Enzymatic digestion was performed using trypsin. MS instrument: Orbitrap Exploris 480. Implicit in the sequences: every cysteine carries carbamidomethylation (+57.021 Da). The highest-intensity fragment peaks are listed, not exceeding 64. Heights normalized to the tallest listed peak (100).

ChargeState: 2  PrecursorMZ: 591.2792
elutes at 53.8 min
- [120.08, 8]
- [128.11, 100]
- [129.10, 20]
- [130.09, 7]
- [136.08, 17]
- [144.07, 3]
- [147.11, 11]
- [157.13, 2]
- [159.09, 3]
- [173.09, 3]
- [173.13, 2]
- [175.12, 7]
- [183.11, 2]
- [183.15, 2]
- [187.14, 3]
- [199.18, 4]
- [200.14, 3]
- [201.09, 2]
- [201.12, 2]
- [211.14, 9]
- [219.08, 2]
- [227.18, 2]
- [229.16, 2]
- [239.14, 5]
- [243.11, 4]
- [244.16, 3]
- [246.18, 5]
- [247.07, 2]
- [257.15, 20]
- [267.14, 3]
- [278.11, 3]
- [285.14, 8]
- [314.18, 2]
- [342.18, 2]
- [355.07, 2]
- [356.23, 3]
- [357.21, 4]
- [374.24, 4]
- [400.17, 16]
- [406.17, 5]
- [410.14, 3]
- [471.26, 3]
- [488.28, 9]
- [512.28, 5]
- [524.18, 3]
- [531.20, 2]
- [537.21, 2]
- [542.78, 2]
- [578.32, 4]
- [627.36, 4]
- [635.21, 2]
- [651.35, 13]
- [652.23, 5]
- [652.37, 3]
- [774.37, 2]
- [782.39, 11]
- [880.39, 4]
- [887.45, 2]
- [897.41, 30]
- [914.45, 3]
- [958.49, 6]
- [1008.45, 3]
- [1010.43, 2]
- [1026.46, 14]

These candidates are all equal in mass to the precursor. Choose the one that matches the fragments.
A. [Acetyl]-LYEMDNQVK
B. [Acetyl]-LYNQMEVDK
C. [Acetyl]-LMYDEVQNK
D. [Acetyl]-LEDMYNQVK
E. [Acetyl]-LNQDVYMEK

Candidate D: [Acetyl]-LEDMYNQVK. Matched b and y ion counts: 5 for A, 2 for B, 3 for C, 10 for D and 2 for E.

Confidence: 0.85
Matched peaks: 147.11 y1 +K | 246.18 y2 +V | 374.24 y3 +Q | 488.28 y4 +N | 651.35 y5 +Y | 782.39 y6 +M | 897.41 y7 +D | 1026.46 y8 +E | 285.14 b2 +[Acetyl]-LE | 400.17 b3 +D | 129.10 y1-H2O | 130.09 y1-NH3 | 229.16 y2-NH3 | 356.23 y3-H2O | 357.21 y3-NH3 | 471.26 y4-NH3 | 880.39 y7-NH3 | 1008.45 y8-H2O | 267.14 b2-H2O | 128.11 a1 | 257.15 a2 | 219.08 internal-DM-CO | 243.11 internal-NQ | 247.07 internal-DM | 278.11 internal-YN | 342.18 internal-NQV | 406.17 internal-YNQ | 410.14 internal-DMY | 524.18 internal-DMYN | 537.21 internal-MYNQ | 136.08 imm Y